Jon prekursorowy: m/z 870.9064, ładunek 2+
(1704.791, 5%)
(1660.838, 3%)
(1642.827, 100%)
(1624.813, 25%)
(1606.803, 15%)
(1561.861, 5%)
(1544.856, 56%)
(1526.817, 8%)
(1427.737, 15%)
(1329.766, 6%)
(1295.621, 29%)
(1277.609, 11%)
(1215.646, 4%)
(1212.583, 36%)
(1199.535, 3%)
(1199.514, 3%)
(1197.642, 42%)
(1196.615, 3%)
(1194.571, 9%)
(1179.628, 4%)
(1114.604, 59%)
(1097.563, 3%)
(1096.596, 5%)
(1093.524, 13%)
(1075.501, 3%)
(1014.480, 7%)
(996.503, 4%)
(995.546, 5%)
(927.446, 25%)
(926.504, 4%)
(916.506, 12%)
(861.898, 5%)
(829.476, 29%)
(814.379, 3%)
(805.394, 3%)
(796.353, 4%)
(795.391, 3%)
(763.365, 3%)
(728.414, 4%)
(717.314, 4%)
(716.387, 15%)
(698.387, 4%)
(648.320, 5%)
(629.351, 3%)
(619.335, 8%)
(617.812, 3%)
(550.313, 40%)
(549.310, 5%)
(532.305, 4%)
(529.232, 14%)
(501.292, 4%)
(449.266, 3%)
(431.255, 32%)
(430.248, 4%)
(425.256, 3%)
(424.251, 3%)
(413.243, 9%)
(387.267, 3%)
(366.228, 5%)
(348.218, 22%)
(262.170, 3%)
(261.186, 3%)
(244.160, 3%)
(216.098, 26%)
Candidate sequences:
#1 SQK(+4.03)T(+79.97)PTSPLS(+79.97)PSSQK(+4.03) | almost certain
Mass error: -0.1 ppm | Matched intensity: 54% | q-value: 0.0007 | Protein: Centrosome-associated protein 350 (CEP350, Q5VT06) | Organism: Homo sapiens | Order not shown by the fragments: S1-Q2, P5-T6, P8-L9, P11-S12, S13-K15
Interpreted peaks:
| m/z | ion |
|---|---|
| 366.23 | y3 |
| 550.31 | y5 |
| 717.31 | y6 |
| 927.45 | y8 |
| 1014.48 | y9 |
| 1212.58 | y11 |
| 763.37 | y13^2+ |
| 216.10 | b2 |
| 348.22 | b3 |
| 529.23 | b4 |
| 261.19 | y2-H2O |
| 262.17 | y2-NH3 |
| 532.31 | y5-H2O |
| 619.34 | y6-H3PO4 |
| 829.48 | y8-H3PO4 |
| 916.51 | y9-H3PO4 |
| 1114.60 | y11-H3PO4 |
| 1194.57 | y11-H2O |
| 1295.62 | y12-H3PO4 |
| 1427.74 | y13-H3PO4 |
| 431.26 | b4-H3PO4 |
| 629.35 | b6-H3PO4 |
| 716.39 | b7-H3PO4 |
| 796.35 | b7-H2O |
| 1093.52 | b10-H3PO4 |
| 1277.61 | b12-H3PO4 |
| 861.90 | p-H2O^2+ |

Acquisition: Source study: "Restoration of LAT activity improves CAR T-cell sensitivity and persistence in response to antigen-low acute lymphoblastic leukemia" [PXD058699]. The origin of the sample is Homo sapiens. SDS/TCEP lysis, SP3 digestion with Lys-C/trypsin, TiO2 then Fe-NTA phosphopeptide enrichment, high-pH C18 fractionation into 12 concatenated fractions; SILAC (light/medium/heavy) analysed on Q Exactive HF-X. Digestion was done with trypsin. The data come from Q Exactive HF-X. The peak lists were processed by MaxQuant, which moves fragments of known charge to their 1+ m/z.